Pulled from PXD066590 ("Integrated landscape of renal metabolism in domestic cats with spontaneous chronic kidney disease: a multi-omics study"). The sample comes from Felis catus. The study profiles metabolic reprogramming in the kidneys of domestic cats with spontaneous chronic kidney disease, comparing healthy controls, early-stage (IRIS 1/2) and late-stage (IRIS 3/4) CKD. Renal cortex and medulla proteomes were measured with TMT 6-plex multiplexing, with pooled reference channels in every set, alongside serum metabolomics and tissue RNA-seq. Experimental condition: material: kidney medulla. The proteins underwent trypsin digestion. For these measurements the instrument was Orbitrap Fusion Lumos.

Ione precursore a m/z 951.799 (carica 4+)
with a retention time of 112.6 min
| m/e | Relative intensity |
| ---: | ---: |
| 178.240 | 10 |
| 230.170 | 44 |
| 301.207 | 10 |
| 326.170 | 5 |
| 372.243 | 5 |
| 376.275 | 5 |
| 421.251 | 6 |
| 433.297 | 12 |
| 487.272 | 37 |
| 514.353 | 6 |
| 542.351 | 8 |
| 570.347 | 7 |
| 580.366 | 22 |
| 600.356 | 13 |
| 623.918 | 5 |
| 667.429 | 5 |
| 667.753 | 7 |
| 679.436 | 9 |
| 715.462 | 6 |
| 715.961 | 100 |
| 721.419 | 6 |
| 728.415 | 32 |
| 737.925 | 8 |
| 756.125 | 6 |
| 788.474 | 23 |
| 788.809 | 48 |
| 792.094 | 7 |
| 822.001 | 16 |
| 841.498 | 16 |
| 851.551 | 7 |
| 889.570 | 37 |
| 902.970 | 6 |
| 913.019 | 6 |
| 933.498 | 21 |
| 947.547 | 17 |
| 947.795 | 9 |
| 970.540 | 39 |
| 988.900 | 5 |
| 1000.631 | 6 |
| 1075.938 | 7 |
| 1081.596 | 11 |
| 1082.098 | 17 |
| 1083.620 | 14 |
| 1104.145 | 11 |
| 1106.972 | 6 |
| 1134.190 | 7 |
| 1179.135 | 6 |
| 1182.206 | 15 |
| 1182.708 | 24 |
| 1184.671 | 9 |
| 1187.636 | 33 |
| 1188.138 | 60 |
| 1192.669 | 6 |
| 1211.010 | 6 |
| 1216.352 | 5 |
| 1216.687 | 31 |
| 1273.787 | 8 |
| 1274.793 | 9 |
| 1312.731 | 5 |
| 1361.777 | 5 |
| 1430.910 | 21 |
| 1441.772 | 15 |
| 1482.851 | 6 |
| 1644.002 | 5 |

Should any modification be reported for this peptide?
Yes, it bears a TMT 6/10/11-plex tag on the N-terminus, a TMT 6/10/11-plex tag on K15, a TMT 6/10/11-plex tag on K20 and a TMT 6/10/11-plex tag on K26.

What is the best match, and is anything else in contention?
[+229.1629]-AADLQLEITQEPHEK[+229.1629]PDPSK[+229.1629]PLVFGK[+229.1629], confident, 99%

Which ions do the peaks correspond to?
- 230.170: tag ion
- 301.207: b1
- 372.243: b2
- 376.275: y1
- 433.297: y2
- 487.272: b3
- 542.351: int(PSK[+229.1629])
- 570.347: int(K[+229.1629]PD)
- 580.366: y3
- 600.356: b4
- 623.918: y7++
- 667.429: y8++
- 679.436: y4
- 715.961: y9++
- 721.419: int(PHEK[+229.1629])
- 728.415: b5
- 756.125: y14+++
- 788.474: y15+++
- 788.809: y15+++ M+1
- 792.094: b17+++
- 822.001: y11++
- 841.498: b6
- 851.551: int(PSK[+229.1629]PLV)
- 889.570: y6
- 902.970: b14++
- 933.498: int(PHEK[+229.1629]PD)
- 947.547: p-NH3++++
- 947.795: p-NH3++++ M+1
- 970.540: b7
- 1000.631: y12++
- 1081.596: b15++
- 1082.098: b15++ M+1
- 1083.620: b8
- 1182.206: y15++
- 1182.708: y15++ M+1
- 1184.671: b9
- 1187.636: b17++
- 1188.138: b17++ M+1
- 1312.731: b10
- 1430.910: y9
- 1441.772: b11

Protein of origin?
Branched-chain-amino-acid aminotransferase (BCAT2, A0ABI8AA92), residues 53 to 78.

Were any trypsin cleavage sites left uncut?
Count: 0.

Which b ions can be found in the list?
b1, b2, b3, b4, b5, b6, b7, b8, b9, b10, b11, b14, b15 and b17.